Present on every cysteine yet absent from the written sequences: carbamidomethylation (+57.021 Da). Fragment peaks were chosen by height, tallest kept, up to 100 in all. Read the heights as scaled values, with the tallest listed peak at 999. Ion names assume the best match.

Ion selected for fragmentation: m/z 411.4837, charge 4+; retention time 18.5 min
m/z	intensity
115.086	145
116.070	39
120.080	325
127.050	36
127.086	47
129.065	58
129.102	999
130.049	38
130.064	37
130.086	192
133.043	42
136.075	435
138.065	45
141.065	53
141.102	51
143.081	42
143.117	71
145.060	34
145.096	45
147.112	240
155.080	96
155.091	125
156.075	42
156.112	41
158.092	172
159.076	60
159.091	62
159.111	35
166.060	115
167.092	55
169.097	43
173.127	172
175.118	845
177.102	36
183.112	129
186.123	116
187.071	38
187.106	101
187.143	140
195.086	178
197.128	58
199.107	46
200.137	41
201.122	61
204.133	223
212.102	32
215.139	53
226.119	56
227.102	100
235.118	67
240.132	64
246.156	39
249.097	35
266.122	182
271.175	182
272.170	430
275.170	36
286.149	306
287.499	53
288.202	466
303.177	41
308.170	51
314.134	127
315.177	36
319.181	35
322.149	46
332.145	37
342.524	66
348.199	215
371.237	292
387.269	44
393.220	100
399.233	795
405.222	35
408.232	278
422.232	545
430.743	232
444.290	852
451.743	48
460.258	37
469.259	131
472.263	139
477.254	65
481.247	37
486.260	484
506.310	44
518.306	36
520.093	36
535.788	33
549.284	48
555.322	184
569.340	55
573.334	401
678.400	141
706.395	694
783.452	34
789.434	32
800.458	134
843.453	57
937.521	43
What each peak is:
- y1+ +R, 175.118
- y2+ +I, 288.202
- y3+ +V, 387.269
- y4+ +G, 444.290
- y5+ +E, 573.334
- y7+ +QV, 800.458
- y8+ +H, 937.521
- y8++, 469.259
- b2+ +RE, 286.149
- b3+ +I, 399.233
- b5+ +IG, 569.340
- b6+ +H, 706.395
- b7+ +H, 843.453
- b7++, 422.232
- b8++ +Q, 486.260
- b9++ +V, 535.788
- y1-NH3+, 158.092
- y2-NH3+, 271.175
- y5-H2O+, 555.322
- y8-H2O++, 460.258
- b8-H2O++, 477.254
- a3+, 371.237
- a6+, 678.400
- EG-CO internal, 159.076
- GH-CO internal, 167.092
- EG internal, 187.071
- GH internal, 195.086
- HQ internal, 266.122
- IGH internal, 308.170
- GHH internal, 332.145
ID: REIIGHHQVEGVIR
How sure: 99%
Modified residues: none
Monoisotopic mass: 1641.9063 Da
Precursor error: -0.4 ppm
Explained intensity: 51%
Cleavages seen: 11 of 13
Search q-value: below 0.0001
Organism: Phaeodactylum tricornutum
Order not shown by the fragments: R1-E2, I4-G5

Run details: The sample was prepared from Phaeodactylum tricornutum. The sample: material: cells. Digested with trypsin. MS instrument: Q Exactive Plus.